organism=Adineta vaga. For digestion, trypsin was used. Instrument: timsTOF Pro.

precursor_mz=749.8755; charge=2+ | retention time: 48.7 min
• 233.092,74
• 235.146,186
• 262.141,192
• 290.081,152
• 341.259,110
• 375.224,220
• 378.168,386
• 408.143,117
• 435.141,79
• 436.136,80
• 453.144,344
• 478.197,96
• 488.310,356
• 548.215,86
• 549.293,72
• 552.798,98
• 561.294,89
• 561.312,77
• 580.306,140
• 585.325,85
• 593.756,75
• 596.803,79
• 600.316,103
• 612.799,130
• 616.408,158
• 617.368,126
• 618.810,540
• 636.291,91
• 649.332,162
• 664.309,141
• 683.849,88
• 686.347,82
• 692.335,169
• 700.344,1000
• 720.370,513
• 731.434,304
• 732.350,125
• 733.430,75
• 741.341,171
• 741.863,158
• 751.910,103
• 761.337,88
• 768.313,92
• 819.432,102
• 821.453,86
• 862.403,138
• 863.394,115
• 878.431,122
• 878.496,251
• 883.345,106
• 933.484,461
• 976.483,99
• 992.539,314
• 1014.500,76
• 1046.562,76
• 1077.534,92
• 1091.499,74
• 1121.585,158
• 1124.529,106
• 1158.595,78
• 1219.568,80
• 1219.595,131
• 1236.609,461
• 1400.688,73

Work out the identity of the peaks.
a2 = 235.146; y2 = 262.141; y3 = 375.224; b3 = 378.168; int. YDE = 408.143; y4 = 488.310; y9^2 = 561.294; y5 = 616.408; y10^2 = 618.810; y11^2 = 700.344; y6 = 731.434; b6 = 768.313; y7 = 878.496; b7 = 883.345; y8 = 992.539; y9 = 1121.585; b9 = 1124.529; b10-H2O = 1219.595; y10 = 1236.609

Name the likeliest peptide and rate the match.
VYDENFDKLIDK
Confidence: 99%
Alternatives: none

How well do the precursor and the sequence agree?
Taking 749.8748 as the calculated m/z, the error equals +0.9 ppm.

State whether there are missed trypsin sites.
1 left uncut: after K8.